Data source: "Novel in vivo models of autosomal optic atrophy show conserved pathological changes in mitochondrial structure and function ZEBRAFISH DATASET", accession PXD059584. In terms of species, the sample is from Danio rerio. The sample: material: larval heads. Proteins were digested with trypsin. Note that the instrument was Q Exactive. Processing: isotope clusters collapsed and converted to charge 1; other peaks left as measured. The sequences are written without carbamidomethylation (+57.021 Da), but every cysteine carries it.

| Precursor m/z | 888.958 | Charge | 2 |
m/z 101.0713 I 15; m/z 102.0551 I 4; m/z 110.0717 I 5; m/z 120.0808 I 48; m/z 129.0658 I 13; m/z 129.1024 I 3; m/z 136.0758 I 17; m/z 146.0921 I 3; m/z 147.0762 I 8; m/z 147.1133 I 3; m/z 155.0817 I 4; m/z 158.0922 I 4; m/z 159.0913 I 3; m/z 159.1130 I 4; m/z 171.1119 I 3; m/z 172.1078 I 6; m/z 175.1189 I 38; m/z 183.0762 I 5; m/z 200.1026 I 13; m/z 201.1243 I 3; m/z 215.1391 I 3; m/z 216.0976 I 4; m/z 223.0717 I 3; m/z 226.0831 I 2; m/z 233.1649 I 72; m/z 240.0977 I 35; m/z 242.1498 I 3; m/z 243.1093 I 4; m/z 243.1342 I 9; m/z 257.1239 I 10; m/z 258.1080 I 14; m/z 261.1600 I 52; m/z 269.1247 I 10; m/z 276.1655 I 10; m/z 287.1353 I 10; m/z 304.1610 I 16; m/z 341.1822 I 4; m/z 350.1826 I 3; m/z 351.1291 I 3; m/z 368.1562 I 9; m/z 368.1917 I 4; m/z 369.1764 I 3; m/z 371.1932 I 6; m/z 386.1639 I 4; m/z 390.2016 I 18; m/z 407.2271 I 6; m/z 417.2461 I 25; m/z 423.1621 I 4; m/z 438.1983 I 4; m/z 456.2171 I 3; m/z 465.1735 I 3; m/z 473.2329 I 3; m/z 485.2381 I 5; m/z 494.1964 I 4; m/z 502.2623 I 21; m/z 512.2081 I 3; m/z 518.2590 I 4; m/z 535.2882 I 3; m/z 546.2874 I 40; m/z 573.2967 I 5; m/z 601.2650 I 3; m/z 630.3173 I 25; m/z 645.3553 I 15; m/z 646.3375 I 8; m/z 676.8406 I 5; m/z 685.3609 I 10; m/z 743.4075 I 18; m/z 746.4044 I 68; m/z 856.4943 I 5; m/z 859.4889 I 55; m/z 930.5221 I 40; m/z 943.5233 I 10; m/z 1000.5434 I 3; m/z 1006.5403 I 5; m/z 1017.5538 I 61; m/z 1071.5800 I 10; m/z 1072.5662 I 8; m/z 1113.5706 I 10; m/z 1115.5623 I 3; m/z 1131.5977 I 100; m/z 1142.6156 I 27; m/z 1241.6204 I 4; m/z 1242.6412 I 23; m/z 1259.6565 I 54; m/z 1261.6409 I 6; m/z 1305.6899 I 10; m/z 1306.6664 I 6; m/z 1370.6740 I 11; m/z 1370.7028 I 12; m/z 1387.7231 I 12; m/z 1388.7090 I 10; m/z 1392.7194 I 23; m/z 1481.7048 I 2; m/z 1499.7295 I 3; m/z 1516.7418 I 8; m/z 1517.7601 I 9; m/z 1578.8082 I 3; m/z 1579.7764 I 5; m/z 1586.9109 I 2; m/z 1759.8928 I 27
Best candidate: FLEQQNSALTVEIER - 99%
Formula: C77H125N21O27
Theoretical neutral mass: 1775.9054 Da
Explained intensity: 66%
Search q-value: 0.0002
Organism: Danio rerio
Fragment annotation: 175.1189 y1; 304.1610 y2; 417.2461 y3; 546.2874 y4; 645.3553 y5; 746.4044 y6; 859.4889 y7; 930.5221 y8; 1017.5538 y9; 1131.5977 y10; 1259.6565 y11; 1387.7231 y12; 1516.7418 y13; 261.1600 b2; 390.2016 b3; 518.2590 b4; 158.0922 y1-NH3; 287.1353 y2-NH3; 1242.6412 y11-NH3; 1370.7028 y12-NH3; 685.3609 y12-H2O^2+; 1499.7295 y13-NH3; 233.1649 a2; 201.1243 internal-TV; 215.1391 internal-LT; 240.0977 internal-EQ-H2O; 243.1093 internal-QN; 243.1342 internal-LE; 257.1239 internal-QQ; 258.1080 internal-EQ; 368.1562 internal-EQQ-H2O; 371.1932 internal-LEQ; 386.1639 internal-EQQ; 101.0713 imm Q; 102.0551 imm E; 120.0808 imm F